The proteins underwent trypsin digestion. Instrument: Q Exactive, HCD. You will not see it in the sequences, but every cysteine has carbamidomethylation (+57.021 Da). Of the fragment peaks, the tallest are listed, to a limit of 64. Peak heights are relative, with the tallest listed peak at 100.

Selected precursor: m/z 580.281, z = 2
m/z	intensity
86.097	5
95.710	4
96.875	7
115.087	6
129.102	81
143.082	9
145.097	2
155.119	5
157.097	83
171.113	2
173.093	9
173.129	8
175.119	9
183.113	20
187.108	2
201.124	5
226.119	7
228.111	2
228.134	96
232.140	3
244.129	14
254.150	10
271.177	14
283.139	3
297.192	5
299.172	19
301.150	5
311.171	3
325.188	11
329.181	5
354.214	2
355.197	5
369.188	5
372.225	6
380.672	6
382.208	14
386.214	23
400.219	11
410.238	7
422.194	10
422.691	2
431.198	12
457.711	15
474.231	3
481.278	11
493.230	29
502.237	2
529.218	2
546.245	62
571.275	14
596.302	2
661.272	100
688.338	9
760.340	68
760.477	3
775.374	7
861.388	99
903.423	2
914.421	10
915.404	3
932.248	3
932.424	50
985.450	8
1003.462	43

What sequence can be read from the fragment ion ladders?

The precursor is at m/z 580.281, its charge is 2+, and its neutral mass is 1158.547 Da.

Take water plus a proton (19.018) as the start and read the y series from the C-terminus:
y1 175.119: +156.101 = R
y3 386.214: +211.095 = a gap consistent with N + P
y4 546.245: +160.031 = C(+57.02)
y5 661.272: +115.027 = D
y6 760.340: +99.068 = V
y7 861.388: +101.048 = T
y8 932.424: +71.036 = A
y9 1003.462: +71.038 = A
Step from the last y ion to MH+: 156.09 = a gap consistent with R, or G + V

b-ion ladder, read starting at the N-terminus, from a single proton (1.007):
b 157.097: +156.090 = a gap consistent with R, or G + V
b 228.134: +71.037 = A
b 299.172: +71.038 = A
b 400.219: +101.047 = T
b 985.450: +585.231 = a gap, left open
Gap from the last b ion to MH+ - H2O: 156.09 = R

Result: [gap 156.090]AATVDC[gap 211.095]R, incomplete where a mass is shown.

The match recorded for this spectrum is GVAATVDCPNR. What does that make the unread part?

156.090 = GV (calculated 156.090)
211.095 = PN (calculated 211.096)
Whole peptide: calculated 1158.545 Da, measured 1158.547.

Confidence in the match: high
Ions assigned: y5 at 661.27 | y7 at 861.39 | b3 at 228.13 | b2 at 157.10 | a2 at 129.10 | y6 at 760.34 | y4 at 546.25 | y8 at 932.42 | y9 at 1003.46 | y9-H2O²⁺ at 493.23 | y3 at 386.21 | internal TV-H2O at 183.11 | b4 at 299.17 | y8-H2O²⁺ at 457.71 | a4 at 271.18 | b5-H2O at 382.21 | internal AAT at 244.13 | parent-H2O²⁺ at 571.28 | y7²⁺ at 431.20 | b6-H2O at 481.28 | b5 at 400.22 | y8-H2O at 914.42 | y7-H2O²⁺ at 422.19 | internal AT at 173.09 | internal AA at 143.08 | y1 at 175.12 | b10 at 985.45 | internal TV-CO at 173.13 | internal AAT-H2O at 226.12 | a5 at 372.23 | y6²⁺ at 380.67 | internal AA-CO at 115.09 | internal TV at 201.12 | y3-NH3 at 369.19 | y8-NH3 at 915.40 | y4-NH3 at 529.22 | y9²⁺ at 502.24 | b7-H2O at 596.30 | internal AT-CO at 145.10 | internal VA at 171.11